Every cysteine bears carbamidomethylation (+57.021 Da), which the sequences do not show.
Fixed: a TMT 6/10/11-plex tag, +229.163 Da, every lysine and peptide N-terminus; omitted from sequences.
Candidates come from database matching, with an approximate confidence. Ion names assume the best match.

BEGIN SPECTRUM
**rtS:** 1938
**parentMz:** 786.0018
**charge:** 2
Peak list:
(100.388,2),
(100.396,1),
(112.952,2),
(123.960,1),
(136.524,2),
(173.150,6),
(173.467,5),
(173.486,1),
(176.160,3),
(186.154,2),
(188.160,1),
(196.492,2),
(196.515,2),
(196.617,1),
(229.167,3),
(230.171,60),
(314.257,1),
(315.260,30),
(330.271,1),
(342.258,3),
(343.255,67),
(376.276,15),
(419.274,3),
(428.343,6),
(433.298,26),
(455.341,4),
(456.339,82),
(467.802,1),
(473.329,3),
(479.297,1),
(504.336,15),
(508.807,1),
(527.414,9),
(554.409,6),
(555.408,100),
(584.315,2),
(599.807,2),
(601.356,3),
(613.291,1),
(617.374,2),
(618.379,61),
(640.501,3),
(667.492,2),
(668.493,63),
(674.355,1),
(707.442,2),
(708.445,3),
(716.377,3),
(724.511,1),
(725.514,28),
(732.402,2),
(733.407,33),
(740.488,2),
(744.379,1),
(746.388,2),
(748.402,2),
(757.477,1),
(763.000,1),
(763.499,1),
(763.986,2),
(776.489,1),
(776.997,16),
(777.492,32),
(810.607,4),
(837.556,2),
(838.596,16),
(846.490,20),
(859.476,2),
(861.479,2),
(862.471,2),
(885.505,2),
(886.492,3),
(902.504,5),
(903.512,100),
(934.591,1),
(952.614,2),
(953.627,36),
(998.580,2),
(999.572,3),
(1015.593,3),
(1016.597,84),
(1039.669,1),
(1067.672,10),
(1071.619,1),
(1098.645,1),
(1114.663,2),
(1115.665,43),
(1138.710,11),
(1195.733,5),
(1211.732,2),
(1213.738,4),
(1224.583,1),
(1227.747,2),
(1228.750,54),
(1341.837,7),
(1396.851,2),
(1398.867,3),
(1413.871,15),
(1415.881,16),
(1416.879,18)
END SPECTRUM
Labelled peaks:
y1	376.276
y2	433.298
y3	504.336
y4	618.379
y5	733.407
y6	846.490
y7	903.512
y8	1016.597
y8++	508.807
y9	1115.665
y10	1228.750
b1	343.255
b2	456.339
b3	555.408
b4	668.493
b5	725.514
b6	838.596
b7	953.627
b8	1067.672
b9	1138.710
b10	1195.733
y4-NH3	601.356
y5-NH3	716.377
y7-H2O	885.505
y7-NH3	886.492
y8-H2O	998.580
y8-NH3	999.572
y9-NH3	1098.645
y10-NH3	1211.732
a1	315.260
a2	428.343
a3	527.414
a4	640.501
a6	810.607
a8	1039.669
p-H2O++	776.997
p-NH3++	777.492
tag ion	230.171
Sequences that fit:
  ILVLGLDNAGK: firm
PTMs: only the fixed ones; Formula: C66[13C]8H129N15[15N]2O19; Monoisotopic mass: 1569.9860 Da; Backbone bonds with an ion: 10 of 10; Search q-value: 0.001; Order not shown by the fragments: none

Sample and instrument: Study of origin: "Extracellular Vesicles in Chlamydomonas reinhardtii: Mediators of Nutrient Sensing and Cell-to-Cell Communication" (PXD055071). Sample: Chlamydomonas reinhardtii. Experimental condition: material: extracellular vesicles from culture medium. The digest was prepared with trypsin. Acquisition: HCD on Orbitrap Fusion.